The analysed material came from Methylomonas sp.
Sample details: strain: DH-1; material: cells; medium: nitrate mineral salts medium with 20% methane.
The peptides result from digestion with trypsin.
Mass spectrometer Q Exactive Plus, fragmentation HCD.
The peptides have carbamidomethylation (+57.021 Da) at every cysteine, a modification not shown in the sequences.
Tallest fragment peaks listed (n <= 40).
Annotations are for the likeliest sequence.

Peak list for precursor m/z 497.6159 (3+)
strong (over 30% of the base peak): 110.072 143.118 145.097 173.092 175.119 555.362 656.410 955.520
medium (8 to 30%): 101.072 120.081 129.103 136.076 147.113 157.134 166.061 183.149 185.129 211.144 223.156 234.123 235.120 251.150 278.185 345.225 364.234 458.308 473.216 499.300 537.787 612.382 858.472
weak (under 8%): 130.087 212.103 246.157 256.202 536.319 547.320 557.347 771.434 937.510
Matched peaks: 175.119: y1 | 246.157: y2 | 345.225: y3 | 458.308: y4 | 555.362: y5 | 278.185: y5^2 | 656.410: y6 | 771.434: y7 | 858.472: y8 | 955.520: y9 | 173.092: b2 | 536.319: b5 | 937.510: y9-H2O | 537.787: y10-H2O^2 | 145.097: a2 | 157.134: int(AI-CO) | 183.149: int(PL-CO) | 185.129: int(AI) | 211.144: int(PL) | 223.156: int(LH-CO) | 235.120: int(HP) | 251.150: int(LH) | 364.234: int(ILH) | 110.072: Imm-H
Candidate: TAILHPSDTPLVAR
ID confidence: 99%
Modified residues: none; Molecular formula: C66H111N19O20; Matched intensity: 73%; Backbone bonds with an ion: 10 of 13; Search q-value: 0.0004; Residues whose order the peaks leave open: T1-A2, I3-H5